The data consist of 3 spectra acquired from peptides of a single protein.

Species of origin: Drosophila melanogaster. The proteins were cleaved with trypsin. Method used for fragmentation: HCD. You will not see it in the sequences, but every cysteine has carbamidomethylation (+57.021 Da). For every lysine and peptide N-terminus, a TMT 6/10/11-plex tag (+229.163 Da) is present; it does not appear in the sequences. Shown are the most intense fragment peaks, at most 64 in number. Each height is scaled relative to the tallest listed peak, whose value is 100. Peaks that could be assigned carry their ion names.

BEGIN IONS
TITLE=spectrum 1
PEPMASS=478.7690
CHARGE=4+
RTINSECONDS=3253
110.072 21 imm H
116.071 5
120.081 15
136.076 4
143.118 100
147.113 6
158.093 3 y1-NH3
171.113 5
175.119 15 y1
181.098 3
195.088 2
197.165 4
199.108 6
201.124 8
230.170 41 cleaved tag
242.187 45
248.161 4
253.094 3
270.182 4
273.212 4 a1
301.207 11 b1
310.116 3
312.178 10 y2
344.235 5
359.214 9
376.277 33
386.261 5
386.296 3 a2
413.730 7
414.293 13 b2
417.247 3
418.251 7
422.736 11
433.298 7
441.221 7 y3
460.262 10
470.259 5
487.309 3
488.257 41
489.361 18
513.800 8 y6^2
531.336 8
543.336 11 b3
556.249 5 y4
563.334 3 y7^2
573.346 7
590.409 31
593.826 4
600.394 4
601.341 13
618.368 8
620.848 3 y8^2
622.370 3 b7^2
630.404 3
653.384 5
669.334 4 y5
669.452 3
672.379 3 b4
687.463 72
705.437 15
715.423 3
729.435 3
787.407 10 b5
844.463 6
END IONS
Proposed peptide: ALEEDVKLDEHR
Estimated confidence: confident, 99%

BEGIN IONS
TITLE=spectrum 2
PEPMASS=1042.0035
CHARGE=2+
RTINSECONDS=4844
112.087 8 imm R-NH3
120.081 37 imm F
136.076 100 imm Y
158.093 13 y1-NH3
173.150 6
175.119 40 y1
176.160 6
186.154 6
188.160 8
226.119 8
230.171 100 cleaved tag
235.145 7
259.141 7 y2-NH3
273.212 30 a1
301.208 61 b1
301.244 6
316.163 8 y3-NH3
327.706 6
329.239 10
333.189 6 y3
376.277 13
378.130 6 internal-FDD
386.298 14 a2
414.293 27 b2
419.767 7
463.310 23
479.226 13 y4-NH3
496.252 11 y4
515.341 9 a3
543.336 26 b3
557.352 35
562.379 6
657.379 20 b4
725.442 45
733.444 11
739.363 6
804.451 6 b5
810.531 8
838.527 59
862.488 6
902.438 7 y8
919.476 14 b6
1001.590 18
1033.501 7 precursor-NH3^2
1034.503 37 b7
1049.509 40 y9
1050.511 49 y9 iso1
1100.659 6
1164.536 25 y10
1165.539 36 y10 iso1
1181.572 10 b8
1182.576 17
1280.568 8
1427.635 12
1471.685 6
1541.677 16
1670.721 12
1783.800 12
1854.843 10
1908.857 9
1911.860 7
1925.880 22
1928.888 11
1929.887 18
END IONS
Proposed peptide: ALENFDDFYGSVYGTR
Estimated confidence: confident, 99%

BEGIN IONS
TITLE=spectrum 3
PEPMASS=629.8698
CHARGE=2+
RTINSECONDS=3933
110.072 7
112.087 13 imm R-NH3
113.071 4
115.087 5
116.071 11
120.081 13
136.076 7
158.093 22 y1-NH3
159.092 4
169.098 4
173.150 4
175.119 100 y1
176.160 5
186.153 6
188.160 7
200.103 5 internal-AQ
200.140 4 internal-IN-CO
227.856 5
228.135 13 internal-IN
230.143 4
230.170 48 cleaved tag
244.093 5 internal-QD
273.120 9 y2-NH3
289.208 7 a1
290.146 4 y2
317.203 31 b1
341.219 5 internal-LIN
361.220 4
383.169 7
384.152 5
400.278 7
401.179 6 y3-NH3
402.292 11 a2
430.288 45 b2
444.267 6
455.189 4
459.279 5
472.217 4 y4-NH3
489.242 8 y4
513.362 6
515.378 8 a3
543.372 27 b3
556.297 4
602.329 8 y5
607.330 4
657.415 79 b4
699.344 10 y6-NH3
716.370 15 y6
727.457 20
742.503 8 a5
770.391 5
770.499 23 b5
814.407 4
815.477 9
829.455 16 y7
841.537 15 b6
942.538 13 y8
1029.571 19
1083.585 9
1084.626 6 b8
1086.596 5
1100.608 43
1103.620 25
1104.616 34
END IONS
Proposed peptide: SLINLAQDR
Estimated confidence: confident, 99%

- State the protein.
  NOL1/NOP2/Sun domain family member 4 (l(2)10685, Q9VPX3).

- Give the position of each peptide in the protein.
  ALENFDDFYGSVYGTR (35-50), SLINLAQDR (91-99), ALEEDVKLDEHR (177-188).

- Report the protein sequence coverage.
  Coverage 7% (37/503 residues).